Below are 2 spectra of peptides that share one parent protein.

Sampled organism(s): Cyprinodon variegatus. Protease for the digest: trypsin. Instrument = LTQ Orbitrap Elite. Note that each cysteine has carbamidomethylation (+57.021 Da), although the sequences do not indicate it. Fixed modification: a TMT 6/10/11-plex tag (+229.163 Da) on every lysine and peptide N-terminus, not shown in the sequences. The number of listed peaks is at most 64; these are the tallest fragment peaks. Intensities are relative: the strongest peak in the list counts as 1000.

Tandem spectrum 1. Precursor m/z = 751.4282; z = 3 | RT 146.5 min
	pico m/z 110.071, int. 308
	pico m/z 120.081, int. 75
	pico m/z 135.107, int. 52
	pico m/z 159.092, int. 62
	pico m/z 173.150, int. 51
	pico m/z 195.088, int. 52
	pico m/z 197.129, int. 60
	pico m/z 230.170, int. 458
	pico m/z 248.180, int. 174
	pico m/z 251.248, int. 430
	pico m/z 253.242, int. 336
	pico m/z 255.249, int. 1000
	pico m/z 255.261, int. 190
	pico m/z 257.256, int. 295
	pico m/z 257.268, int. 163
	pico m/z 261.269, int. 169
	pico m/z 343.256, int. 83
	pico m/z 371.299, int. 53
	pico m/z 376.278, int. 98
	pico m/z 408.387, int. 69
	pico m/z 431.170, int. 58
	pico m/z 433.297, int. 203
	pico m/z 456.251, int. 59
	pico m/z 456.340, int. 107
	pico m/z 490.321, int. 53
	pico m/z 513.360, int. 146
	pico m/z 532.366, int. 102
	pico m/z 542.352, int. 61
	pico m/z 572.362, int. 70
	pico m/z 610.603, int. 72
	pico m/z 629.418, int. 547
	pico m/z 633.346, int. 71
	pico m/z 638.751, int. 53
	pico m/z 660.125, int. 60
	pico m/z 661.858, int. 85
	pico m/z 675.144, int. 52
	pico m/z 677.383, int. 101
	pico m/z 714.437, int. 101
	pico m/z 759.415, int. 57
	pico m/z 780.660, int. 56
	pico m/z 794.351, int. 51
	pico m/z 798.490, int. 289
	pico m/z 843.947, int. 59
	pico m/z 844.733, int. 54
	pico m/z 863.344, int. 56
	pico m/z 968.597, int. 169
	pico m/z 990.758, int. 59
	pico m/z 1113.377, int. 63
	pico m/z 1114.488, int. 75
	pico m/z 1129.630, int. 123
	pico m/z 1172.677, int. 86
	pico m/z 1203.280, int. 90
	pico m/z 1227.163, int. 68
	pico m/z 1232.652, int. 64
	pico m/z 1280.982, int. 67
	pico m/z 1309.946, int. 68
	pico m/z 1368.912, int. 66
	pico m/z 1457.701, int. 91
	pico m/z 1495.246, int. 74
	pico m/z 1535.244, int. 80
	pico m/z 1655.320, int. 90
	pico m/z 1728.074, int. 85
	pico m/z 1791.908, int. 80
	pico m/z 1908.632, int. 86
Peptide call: ILGLGDLGCHGMGIPVGK - 0.99
Interpreted peaks: Imm-H 110.071; cleaved tag 230.170; b1 343.256; y1 376.278; y2 433.297; b2 456.340; b3 513.360; y3 532.366; y4 629.418; b10(2+) 633.346; b11(2+) 661.858; b6 798.490; b8 968.597

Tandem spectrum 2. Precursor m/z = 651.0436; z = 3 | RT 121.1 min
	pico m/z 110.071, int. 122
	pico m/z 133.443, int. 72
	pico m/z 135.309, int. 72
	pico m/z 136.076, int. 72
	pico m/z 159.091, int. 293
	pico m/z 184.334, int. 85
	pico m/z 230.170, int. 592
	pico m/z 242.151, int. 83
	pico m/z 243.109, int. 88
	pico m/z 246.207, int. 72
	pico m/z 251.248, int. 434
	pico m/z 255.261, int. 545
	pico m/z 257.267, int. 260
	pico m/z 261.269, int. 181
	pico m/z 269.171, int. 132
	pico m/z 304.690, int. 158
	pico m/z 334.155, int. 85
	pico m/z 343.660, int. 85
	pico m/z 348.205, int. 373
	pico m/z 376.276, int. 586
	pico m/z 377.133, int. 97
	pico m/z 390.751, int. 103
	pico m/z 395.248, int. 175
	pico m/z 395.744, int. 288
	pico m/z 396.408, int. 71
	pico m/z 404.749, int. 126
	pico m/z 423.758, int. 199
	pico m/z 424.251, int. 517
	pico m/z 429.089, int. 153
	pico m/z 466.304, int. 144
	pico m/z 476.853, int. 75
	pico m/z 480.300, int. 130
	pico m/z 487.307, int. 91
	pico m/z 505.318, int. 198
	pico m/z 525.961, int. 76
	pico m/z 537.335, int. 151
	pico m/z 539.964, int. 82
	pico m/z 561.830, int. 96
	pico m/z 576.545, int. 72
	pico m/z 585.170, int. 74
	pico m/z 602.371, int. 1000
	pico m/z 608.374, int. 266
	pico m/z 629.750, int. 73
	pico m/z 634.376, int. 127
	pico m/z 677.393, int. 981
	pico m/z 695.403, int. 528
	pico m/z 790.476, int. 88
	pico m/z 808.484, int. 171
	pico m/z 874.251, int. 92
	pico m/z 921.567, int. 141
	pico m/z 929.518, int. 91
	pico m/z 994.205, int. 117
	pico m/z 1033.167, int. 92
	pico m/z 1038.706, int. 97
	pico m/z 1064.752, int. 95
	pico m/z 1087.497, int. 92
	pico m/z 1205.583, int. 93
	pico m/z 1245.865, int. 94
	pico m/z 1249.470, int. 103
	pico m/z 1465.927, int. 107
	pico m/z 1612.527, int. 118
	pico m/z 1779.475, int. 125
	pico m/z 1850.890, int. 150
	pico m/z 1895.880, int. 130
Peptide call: GHIASILQNWPEK - 0.99
Interpreted peaks: Imm-H 110.071; Imm-W 159.091; cleaved tag 230.170; int. LQ 242.151; int. QN 243.109; b3(2+) 269.171; b4(2+) 304.690; b5(2+) 348.205; y1 376.276; b6-H2O(2+) 395.744; b6(2+) 404.749; b2 424.251; y2-H2O 487.307; y2 505.318; b3 537.335; y3 602.371; b4 608.374; b5-H2O 677.393; b5 695.403; b6-H2O 790.476; b6 808.484; b7 921.567

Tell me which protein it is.
Malic enzyme (A0A3Q2C6D4).

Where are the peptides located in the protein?
GHIASILQNWPEK (148-160), ILGLGDLGCHGMGIPVGK (173-190).

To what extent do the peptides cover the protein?
5% (31 of 588 residues).